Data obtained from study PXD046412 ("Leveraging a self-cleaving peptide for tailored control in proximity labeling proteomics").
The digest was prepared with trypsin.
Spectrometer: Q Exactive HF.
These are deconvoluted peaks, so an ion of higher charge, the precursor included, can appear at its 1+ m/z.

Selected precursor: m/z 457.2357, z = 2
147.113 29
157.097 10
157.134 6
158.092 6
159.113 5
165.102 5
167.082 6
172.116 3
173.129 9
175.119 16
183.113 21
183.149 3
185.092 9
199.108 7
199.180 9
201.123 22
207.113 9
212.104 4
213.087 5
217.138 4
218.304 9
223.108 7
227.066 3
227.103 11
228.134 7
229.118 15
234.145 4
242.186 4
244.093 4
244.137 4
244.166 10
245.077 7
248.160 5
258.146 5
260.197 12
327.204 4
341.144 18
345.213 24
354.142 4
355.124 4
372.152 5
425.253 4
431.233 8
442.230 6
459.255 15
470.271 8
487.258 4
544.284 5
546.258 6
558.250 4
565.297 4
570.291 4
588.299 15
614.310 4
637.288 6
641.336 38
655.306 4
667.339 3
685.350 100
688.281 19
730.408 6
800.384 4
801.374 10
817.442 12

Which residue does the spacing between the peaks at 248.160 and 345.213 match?
Observed 97.053, residue mass 97.053, matched to proline (P).

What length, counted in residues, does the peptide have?
It has 8 residues.

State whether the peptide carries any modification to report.
Negative.

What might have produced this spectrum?
LDPENPTK - 0.99

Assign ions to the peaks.
y1+ 147.11
y2+ 248.16
y3+ 345.21
y4+ 459.26
y5+ 588.30
y6+ 685.35
y7+ 800.38
b2+ 229.12
y3-H2O+ 327.20
y4-NH3+ 442.23
y5-H2O+ 570.29
y6-H2O+ 667.34
a2+ 201.12
int(PEN) 341.14

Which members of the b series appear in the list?
b2.

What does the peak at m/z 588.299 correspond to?
The peak at m/z 588.299 comes from y5+, that is, the last 5 residues (ENPTK), charge 1+.

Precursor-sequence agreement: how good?
Theoretical m/z 457.2349; mass error +1.7 ppm.